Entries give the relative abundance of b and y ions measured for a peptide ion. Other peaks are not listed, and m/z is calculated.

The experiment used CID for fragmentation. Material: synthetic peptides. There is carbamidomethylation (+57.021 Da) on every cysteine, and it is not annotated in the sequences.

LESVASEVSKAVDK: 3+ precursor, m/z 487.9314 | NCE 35
	610.330/100 [y12++]
	243.134/11 [b2+]
	674.851/10 [y13++]
	517.280/6 [y10++]
	481.761/4 [y9++]
	600.827/4 [b12++]
	566.814/3 [y11++]

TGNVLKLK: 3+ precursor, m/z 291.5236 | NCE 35
	386.258/100 [y7++]
	357.747/7 [y6++]
	372.188/4 [b4+]
	388.292/4 [y3+]
	501.376/3 [y4+]
	159.076/2 [b2+]
	260.197/2 [y2+]
	147.113/1 [y1+]

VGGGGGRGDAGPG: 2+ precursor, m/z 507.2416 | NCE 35
	429.197/100 [y11++]
	841.391/33 [b11+]
	469.726/24 [b12++]
	857.386/22 [y11+]
	784.370/21 [b10+]
	173.092/18 [y2+]
	713.333/13 [b9+]
	230.114/11 [y3+]
	421.199/10 [b11++]
	400.686/9 [y10++]
	686.322/8 [y8+]
	372.175/7 [y9++]
	301.151/6 [y4+]
	328.162/6 [b5+]
	457.707/6 [y12++]
	473.199/6 [y6+]
	743.343/6 [y9+]
	541.284/4 [b7+]
	800.365/4 [y10+]
	299.656/3 [b8++]
	385.183/3 [b6+]
	416.178/3 [y5+]
	629.300/3 [y7+]
	157.097/2 [b2+]
	271.140/2 [b4+]
	357.170/2 [b9++]
	392.688/2 [b10++]
	214.119/1 [b3+]
	315.154/1 [y7++]
	598.306/1 [b8+]

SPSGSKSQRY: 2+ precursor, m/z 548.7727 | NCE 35
	456.730/100 [y8++]
	825.421/63 [y7+]
	505.257/52 [y9++]
	458.236/31 [b9++]
	413.214/26 [y7++]
	912.453/26 [y8+]
	553.273/18 [y4+]
	681.368/15 [y5+]
	185.092/12 [b2+]
	380.185/9 [b8++]
	416.178/9 [b5+]
	341.188/8 [y5++]
	466.241/8 [y3+]
	768.400/8 [y6+]
	759.363/6 [b8+]
	384.704/5 [y6++]
	338.182/3 [y2+]
	915.464/3 [b9+]

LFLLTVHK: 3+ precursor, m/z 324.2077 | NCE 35
	355.732/100 [y6++]
	429.266/55 [y7++]
	261.160/25 [b2+]
	484.288/9 [y4+]
	299.190/5 [y5++]
	597.372/5 [y5+]
	383.240/4 [y3+]
	374.244/3 [b3+]
	147.113/2 [y1+]
	242.648/2 [y4++]
	284.172/2 [y2+]
	487.328/1 [b4+]

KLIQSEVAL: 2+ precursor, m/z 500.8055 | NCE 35
	869.509/100 [b8+]
	435.258/89 [b8++]
	798.472/84 [b7+]
	483.329/37 [b4+]
	203.139/33 [y2+]
	355.270/18 [b3+]
	699.404/17 [b6+]
	399.740/15 [b7++]
	518.282/15 [y5+]
	646.341/14 [y6+]
	302.207/7 [y3+]
	570.361/5 [b5+]
	431.250/4 [y4+]
	759.425/4 [y7+]
	242.186/3 [b2+]